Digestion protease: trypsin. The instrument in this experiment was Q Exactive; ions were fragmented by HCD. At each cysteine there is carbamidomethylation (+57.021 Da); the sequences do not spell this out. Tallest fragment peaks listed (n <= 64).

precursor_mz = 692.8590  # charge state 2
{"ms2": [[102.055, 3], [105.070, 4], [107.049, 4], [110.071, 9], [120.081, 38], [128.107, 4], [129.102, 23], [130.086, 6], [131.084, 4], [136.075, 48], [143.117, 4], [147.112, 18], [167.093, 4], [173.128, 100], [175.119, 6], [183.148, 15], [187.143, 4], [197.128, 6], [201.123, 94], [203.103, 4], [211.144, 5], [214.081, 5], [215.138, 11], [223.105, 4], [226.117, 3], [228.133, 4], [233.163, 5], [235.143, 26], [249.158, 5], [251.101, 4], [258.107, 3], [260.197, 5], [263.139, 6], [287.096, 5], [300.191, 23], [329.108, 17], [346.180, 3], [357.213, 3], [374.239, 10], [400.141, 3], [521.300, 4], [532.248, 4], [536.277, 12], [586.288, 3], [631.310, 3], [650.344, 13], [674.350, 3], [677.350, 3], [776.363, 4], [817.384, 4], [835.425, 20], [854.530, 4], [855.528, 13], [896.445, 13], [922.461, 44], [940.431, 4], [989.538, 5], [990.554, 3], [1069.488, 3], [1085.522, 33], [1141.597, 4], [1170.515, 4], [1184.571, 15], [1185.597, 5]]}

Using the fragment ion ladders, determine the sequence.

The precursor's neutral mass is 1383.703 Da, given m/z 692.8590 and charge 2+.

y series, reading in from the C-terminus, initial value water plus a proton (19.018):
y1 147.112: +128.094 = K
y2 260.197: +113.085 = L/I
y3 374.239: +114.042 = N
y4 521.300: +147.061 = F
y5 650.344: +129.044 = E
y7 835.425: +185.081 = a gap, perhaps A + N, or G + Q
y8 922.461: +87.036 = S
y9 1085.522: +163.061 = Y
From the end of the y ladder to the whole peptide (MH+): 299.19 = an unresolved gap

b series, N-terminal residue first, counted from a proton (1.007):
b2 201.123: +200.116 = a gap, perhaps L/I + S, or T + V
b3 300.191: +99.068 = V

Together the steps give {200.116}VYS{185.081}EFNLK, with each open stretch written as its mass. Leu and Ile weigh the same, so both are written L.

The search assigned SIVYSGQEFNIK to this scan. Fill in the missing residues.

- SI: calculated 200.116, observed 200.116
- GQ: calculated 185.080, observed 185.081
Calculated mass 1383.703 Da; observed 1383.703 Da.

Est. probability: 99%
Fragment ions: 102.055 [E immonium] | 120.081 [F immonium] | 129.102 [y1-H2O] | 130.086 [y1-NH3] | 136.075 [Y immonium] | 147.112 [y1] | 173.128 [a2] | 201.123 [b2] | 223.105 [internal YS-CO] | 228.133 [internal NI] | 235.143 [internal VY-CO] | 251.101 [internal YS] | 258.107 [internal QE] | 260.197 [y2] | 263.139 [internal VY] | 300.191 [b3] | 357.213 [y3-NH3] | 374.239 [y3] | 521.300 [y4] | 650.344 [y5] | 835.425 [y7] | 922.461 [y8] | 1085.522 [y9]